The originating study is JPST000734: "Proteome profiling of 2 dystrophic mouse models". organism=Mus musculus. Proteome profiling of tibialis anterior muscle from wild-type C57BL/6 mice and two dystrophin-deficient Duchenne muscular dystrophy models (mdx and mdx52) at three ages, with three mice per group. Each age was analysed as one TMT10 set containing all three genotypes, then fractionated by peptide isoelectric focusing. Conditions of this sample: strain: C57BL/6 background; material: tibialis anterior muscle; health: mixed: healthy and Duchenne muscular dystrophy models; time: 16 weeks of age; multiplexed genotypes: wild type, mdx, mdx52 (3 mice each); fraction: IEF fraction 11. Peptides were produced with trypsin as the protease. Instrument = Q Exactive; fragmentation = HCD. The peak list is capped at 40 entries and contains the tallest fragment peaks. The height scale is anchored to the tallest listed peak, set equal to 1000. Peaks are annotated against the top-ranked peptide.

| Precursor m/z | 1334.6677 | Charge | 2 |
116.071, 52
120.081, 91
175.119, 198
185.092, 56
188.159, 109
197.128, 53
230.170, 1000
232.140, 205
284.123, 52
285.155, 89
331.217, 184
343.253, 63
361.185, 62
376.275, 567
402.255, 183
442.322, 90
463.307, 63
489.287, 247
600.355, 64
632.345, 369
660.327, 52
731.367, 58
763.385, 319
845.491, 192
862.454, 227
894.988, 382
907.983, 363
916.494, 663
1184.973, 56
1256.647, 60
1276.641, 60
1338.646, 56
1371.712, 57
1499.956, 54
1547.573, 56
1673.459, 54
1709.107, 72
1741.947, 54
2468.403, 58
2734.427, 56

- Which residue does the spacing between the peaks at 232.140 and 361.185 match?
  Peak-to-peak difference 129.045; matches glutamate (E), residue mass 129.043.

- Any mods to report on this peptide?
  Yes. To report: a TMT 6/10/11-plex tag on the N-terminus and methylation on E4.

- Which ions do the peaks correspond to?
  175.119	y1
232.140	y2
361.185	y3
660.327	y6
731.367	y7
331.217	b1
402.255	b2
489.287	b3
632.345	b4
763.385	b5
862.454	b6
120.081	imm F
230.170	whole tag

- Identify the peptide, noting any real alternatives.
  [TMT6plex]-TASE[Methyl]MVLADDNFSTIVAAVEEGR
Confidence in the match: fairly high, 90%

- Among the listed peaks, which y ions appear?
  y1, y2, y3, y6 and y7.